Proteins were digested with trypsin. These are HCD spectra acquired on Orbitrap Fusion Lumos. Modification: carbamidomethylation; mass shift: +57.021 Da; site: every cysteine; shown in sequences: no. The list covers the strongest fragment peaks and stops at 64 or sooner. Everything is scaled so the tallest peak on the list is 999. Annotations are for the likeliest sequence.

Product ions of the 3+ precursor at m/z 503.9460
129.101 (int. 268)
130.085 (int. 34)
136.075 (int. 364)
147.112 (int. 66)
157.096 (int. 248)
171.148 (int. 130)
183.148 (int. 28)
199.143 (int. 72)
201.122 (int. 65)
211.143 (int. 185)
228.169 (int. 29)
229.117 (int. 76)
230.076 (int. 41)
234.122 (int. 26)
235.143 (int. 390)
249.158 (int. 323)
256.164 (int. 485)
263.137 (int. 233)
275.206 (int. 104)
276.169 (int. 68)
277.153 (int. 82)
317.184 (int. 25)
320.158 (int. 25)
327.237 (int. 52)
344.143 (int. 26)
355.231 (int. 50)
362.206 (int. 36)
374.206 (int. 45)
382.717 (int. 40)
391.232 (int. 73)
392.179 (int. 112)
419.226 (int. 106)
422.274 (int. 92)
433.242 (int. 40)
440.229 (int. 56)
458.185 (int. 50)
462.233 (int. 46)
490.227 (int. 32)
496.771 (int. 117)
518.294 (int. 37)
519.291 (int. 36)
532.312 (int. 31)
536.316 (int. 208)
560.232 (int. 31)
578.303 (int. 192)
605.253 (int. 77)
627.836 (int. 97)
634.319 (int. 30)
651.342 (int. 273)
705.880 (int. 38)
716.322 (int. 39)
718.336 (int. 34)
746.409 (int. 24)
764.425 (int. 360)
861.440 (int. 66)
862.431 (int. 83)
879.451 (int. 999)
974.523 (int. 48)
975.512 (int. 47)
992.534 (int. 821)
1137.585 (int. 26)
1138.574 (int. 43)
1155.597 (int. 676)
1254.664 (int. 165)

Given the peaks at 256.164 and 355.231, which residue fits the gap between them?
The difference is 99.067, which corresponds to valine (V), residue mass 99.068.

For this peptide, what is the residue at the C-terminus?
Lysine (K)

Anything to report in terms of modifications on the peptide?
No.

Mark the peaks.
ion	m/z
y1	147.112
y2	275.206
y3	422.274
y4	536.316
y5	651.342
y6	764.425
y6++	382.717
y7	879.451
y7++	440.229
y8	992.534
y8++	496.771
y9	1155.597
y9++	578.303
y10	1254.664
y10++	627.836
y12++	705.880
b2	157.096
b3	256.164
b4	355.231
b5	518.294
b7	746.409
y1-NH3	130.085
y4-NH3	519.291
y5-NH3	634.319
y6-NH3++	374.206
y7-H2O	861.440
y7-NH3	862.431
y8-NH3	975.512
y9-H2O	1137.585
y9-NH3	1138.574
a2	129.101
a3	228.169
a4	327.237
internal-VV-CO	171.148
internal-VV	199.143
internal-LD-CO	201.122
internal-LD	229.117
internal-DN	230.076
internal-VY-CO	235.143
internal-YL-CO	249.158
internal-VY	263.137
internal-FK	276.169
internal-YL	277.153
internal-DLD	344.143
internal-VVY	362.206
internal-YLD	392.179
internal-GVVY	419.226
internal-DLDN	458.185
internal-LDNF	490.227
immonium Y	136.075

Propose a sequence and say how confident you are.
#1 VGVVYLDLDNFKK [high, 99%]